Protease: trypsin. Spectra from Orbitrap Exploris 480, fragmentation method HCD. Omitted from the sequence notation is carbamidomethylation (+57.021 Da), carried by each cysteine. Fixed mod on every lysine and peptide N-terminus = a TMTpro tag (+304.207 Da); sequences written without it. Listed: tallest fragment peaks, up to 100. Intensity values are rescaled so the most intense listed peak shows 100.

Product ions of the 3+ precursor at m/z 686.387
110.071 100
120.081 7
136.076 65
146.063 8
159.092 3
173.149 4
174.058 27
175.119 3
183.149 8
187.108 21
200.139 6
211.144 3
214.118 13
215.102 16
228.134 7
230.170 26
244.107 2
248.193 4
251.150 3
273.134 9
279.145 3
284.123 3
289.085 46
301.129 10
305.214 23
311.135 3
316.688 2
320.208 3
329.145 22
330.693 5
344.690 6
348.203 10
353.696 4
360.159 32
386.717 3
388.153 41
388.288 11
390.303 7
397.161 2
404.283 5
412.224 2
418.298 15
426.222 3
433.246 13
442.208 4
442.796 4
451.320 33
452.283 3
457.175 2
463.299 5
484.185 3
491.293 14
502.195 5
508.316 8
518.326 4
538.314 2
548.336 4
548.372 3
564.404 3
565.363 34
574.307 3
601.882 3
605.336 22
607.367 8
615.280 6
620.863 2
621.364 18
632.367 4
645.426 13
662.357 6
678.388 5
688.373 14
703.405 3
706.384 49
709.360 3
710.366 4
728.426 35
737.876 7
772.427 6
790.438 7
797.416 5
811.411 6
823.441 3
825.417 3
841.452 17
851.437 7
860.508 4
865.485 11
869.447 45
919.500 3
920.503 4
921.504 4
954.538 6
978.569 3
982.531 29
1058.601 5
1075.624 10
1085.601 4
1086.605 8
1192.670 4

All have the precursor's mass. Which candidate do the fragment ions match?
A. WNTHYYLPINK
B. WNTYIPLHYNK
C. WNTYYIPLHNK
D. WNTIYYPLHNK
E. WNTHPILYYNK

(B)
b and y ions matched to peaks: 5 for A, 14 for B, 6 for C, 8 for D and 6 for E.

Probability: 0.99
Peak assignments: 110.07: immonium H, 136.08: immonium Y, 159.09: immonium W, 183.15: internal IP-28, 211.14: internal IP, 251.15: internal LH, 273.13: internal HY-28, 301.13: internal HY, 305.21: cleaved tag, 348.20: internal PLH, 433.25: y4^2, 451.32: y1, 463.30: a1, 491.29: b1, 538.31: y6^2, 548.34: y2-17, 565.36: y2, 605.34: b2, 678.39: a3, 688.37: b3-18, 706.38: b3, 728.43: y3, 841.45: a4, 851.44: b4-18, 865.49: y4, 869.45: b4, 954.54: a5, 978.57: y5, 982.53: b5, 1058.60: y6-17, 1075.62: y6, 1192.67: b7